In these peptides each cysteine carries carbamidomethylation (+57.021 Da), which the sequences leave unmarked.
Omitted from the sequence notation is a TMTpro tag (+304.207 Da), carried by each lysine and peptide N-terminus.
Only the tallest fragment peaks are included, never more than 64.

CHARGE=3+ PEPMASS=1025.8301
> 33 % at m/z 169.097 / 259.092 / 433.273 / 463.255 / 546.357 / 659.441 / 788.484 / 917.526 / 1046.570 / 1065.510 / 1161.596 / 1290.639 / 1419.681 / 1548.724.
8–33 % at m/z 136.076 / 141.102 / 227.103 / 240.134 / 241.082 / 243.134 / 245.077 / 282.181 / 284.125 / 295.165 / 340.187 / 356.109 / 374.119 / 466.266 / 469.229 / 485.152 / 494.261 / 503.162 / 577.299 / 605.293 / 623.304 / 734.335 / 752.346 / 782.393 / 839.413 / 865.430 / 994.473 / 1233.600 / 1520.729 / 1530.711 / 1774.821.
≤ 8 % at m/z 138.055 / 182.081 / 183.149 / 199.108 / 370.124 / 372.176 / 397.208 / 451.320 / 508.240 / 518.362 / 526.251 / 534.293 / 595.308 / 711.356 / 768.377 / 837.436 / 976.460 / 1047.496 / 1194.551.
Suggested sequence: QILEEEDEEEPEGPLEELEAPAIY, 0.99
Molecular formula: C129[13C]7H208N26[15N]2O52 | Monoisotopic mass: 3074.4668 Da | Error: +0.5 ppm | Explained intensity: 79% | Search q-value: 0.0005 | Protein: Ubiquinol-cytochrome c reductase complex assembly factor 4 (Uqcc4, D4ACY1) | Residues: 109-132 | Cleavage: one end was not made by the enzyme | Residues whose order the peaks leave open: P11-E12, G13-E19, P21-A22
Identified fragments:
imm Y	136.076
int AP-CO	141.102
int AP	169.097
y1	182.081
int EP-CO	199.108
int EP	227.103
int APA	240.134
int EE-H2O	241.082
int LE	243.134
int ED	245.077
int EE	259.092
int PAI	282.181
int PEG	284.125
y2	295.165
int PLE	340.187
int EED-H2O	356.109
int LEE	372.176
int EED	374.119
int EGPL	397.208
b1	433.273
y4	463.255
int PLEE	469.229
int PEGPL	494.261
int EEED	503.162
a2	518.362
y5	534.293
b2	546.357
int PEGPLE	623.304
b3	659.441
int PLEELE	711.356
b4	788.484
b5	917.526
b6	1046.570
b7	1161.596
b8	1290.639
b9	1419.681
a10	1520.729
b10-H2O	1530.711
b10	1548.724
b12	1774.821

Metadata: The sample under study is from Rattus norvegicus. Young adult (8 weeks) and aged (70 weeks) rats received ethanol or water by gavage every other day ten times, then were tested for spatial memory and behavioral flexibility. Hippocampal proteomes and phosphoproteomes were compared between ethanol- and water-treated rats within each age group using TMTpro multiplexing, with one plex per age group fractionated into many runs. Recorded for this sample: material: hippocampus; time: young adult (8 weeks old at start); tmt mix: ethanol gavage and water gavage rats; fraction: 24. The enzyme used for digestion was trypsin. The experiment used Q Exactive HF as its mass spectrometer.